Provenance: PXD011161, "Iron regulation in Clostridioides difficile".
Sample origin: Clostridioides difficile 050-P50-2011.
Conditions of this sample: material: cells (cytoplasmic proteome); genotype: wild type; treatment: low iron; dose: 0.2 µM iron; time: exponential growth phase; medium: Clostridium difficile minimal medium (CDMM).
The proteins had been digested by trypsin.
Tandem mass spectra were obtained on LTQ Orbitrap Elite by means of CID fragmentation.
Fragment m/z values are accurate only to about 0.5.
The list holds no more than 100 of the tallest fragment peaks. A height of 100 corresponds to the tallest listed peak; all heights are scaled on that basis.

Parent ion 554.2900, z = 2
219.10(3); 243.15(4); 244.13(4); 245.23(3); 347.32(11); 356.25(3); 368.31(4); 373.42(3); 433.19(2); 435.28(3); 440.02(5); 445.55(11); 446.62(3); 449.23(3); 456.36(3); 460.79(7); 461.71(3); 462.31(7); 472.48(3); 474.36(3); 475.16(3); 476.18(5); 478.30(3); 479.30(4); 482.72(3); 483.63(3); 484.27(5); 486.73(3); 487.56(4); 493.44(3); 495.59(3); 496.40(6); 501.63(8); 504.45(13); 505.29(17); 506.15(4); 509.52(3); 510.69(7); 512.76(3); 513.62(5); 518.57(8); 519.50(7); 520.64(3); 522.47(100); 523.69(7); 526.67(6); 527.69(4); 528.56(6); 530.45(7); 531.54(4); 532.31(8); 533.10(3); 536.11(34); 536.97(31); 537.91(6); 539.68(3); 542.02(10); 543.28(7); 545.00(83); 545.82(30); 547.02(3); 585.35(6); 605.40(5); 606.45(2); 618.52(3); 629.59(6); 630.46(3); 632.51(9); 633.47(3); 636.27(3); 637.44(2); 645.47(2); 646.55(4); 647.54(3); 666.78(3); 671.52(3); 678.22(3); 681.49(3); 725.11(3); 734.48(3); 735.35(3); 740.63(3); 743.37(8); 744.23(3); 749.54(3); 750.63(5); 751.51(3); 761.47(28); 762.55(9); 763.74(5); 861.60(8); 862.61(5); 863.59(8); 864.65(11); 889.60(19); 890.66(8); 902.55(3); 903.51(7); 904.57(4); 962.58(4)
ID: AM[Oxidation]KEGLDSLK
Assignment confidence: strong, 95%
Modified residues: oxidation on M2; Monoisotopic mass: 1106.5642 Da; Share of listed intensity explained: 26%; Backbone bonds with an ion: 3 of 9; Measured neutral mass: 1106.565 Da; Order not shown by the fragments: A1-M2, K3-E4, G5-L6, D7-K10
Identified fragments:
219.10  b(2)
347.32  b(3) or y(3)
445.55  y(8) 2+
462.31  y(4)
505.29  a(5)
545.00  p-H2O 2+
632.51  y(6)
633.47  y(6) iso1
761.47  y(7) or b(7)
889.60  y(8)
890.66  y(8) iso1